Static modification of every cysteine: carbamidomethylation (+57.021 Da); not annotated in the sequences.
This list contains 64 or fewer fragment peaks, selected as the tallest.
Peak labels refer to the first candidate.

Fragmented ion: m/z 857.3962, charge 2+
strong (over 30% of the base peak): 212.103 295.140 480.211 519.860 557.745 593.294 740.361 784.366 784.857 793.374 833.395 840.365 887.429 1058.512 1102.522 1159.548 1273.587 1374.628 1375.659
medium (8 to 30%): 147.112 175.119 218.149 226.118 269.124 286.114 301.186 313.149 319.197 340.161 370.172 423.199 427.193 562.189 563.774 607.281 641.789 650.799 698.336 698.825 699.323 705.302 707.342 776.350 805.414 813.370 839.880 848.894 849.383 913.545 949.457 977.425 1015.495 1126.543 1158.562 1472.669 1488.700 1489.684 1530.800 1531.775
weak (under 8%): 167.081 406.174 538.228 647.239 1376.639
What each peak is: y10 at 1159.55, y11 at 1273.59, y12 at 1374.63, y14-NH3^2+ at 784.86, y14^2+ at 793.37, PN internal at 212.10, PNT-H2O internal at 295.14, y9 at 1102.52, y14-H2O^2+ at 784.37, y1 at 147.11, y3 at 319.20, y2 at 218.15, PNT internal at 313.15, y3-H2O at 301.19, y8 at 1015.50, b3 at 226.12, b4 at 340.16, y15-NH3^2+ at 813.37, b5-H2O at 423.20, GPN internal at 269.12, GPNT internal at 370.17, PNTN internal at 427.19, b6-NH3 at 538.23
Peptide call: AGPNTNGSQ[+0.9840]FFICTAK [secure]
Chemical formula: C74H112N20O25S | Explained intensity: 48% | Cleavages seen: 10 of 15 | Measured neutral mass: 1712.778 Da

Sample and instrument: Taxonomy: Homo sapiens. Experimental condition: strain: NB4; material: cells; medium: RPMI-1640; method: label-free nanoLC-MS/MS, Q Exactive, Top10 HCD. Method used for fragmentation: HCD.